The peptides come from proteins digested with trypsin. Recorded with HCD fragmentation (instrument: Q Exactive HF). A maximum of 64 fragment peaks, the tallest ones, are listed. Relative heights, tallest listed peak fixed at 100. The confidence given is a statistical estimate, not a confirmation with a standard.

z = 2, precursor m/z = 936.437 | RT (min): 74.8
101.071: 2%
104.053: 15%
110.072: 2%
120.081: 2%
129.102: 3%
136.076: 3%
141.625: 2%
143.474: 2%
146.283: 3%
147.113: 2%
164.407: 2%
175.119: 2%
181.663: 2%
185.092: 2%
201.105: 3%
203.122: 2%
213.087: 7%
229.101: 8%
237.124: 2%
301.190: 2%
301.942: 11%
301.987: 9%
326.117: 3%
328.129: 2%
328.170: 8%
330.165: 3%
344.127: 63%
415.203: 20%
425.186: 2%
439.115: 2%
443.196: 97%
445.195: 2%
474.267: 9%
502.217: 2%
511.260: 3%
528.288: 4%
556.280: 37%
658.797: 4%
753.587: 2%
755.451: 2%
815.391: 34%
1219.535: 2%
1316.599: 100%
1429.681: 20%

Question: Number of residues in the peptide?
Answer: Peptide length = 17 residues.

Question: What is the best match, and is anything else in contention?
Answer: DPMVIPSTTDPEDEGLR (prob. 0.99)

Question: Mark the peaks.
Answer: imm(M) at 104.053, y1 at 175.119, a2 at 185.092, internal PM-CO at 201.105, b2 at 213.087, internal PM at 229.101, b3-H2O at 326.117, internal PMV at 328.170, b3 at 344.127, a4 at 415.203, b4-H2O at 425.186, b4 at 443.196, y4 at 474.267, internal PSTTD at 502.217, a5 at 528.288, b5 at 556.280, y12^2 at 658.797, y7 at 815.391, y11 at 1219.535, y12 at 1316.599, y13 at 1429.681

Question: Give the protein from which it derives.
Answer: 2-oxoglutarate (2OG) and Fe(II)-dependent oxygenase superfamily protein (2-OXOGLUTARATE, Q9LJ65), residues 124 to 140; number of other genes with the same peptide: 2.

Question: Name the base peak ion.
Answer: The peak at m/z 1316.599 is assigned to y12, which represents the last 12 residues (PSTTDPEDEGLR), charge 1+.